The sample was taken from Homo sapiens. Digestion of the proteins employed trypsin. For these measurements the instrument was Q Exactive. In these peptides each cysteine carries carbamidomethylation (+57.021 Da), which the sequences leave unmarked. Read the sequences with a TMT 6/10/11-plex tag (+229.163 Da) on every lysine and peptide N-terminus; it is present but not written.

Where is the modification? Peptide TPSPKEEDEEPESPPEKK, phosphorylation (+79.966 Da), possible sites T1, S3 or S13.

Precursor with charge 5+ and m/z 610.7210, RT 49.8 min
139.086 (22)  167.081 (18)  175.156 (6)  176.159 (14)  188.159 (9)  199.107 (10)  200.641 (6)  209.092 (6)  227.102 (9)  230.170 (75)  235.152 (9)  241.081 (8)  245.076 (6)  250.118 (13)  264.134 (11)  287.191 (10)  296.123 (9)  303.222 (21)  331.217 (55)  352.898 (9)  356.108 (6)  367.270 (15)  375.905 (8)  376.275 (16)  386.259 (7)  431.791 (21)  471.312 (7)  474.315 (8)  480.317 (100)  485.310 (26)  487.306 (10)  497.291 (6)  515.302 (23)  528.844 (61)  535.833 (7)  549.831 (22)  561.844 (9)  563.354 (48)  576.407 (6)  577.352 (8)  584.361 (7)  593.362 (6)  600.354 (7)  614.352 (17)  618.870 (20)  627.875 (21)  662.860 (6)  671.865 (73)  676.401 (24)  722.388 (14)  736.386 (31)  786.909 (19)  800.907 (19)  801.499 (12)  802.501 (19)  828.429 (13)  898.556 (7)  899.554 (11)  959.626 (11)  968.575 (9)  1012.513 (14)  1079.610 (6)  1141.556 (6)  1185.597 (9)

TPSPKEEDEEPES[Phospho]PPEKK, modified at S13. A fit to b5++ at 485.310, b8++ at 671.865 and b9++ at 736.386 is obtained with S13 and not with S3. On the basis of b1 at 331.217, b8++ at 671.865 and b9++ at 736.386, the site that fits is S13, not T1.

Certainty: confident
Interpreted peaks:
199.107: internal-EP-CO
209.092: internal-EP-H2O
227.102: internal-EP
230.170: cleaved tag
245.076: internal-ED
303.222: a1
331.217: b1
352.898: y5+++
367.270: y2++
376.275: y1
431.791: y3++
471.312: y4-H2O++
480.317: y4++
485.310: b5++
487.306: a3
497.291: b3-H2O
515.302: b3
528.844: y5++
549.831: b6++
563.354: y6-H3PO4++
584.361: internal-PKE
614.352: b7++
627.875: y7-H3PO4++
662.860: b8-H2O++
671.865: b8++
676.401: y8-H3PO4++
736.386: b9++
800.907: b10++
828.429: internal-PKEED
959.626: y4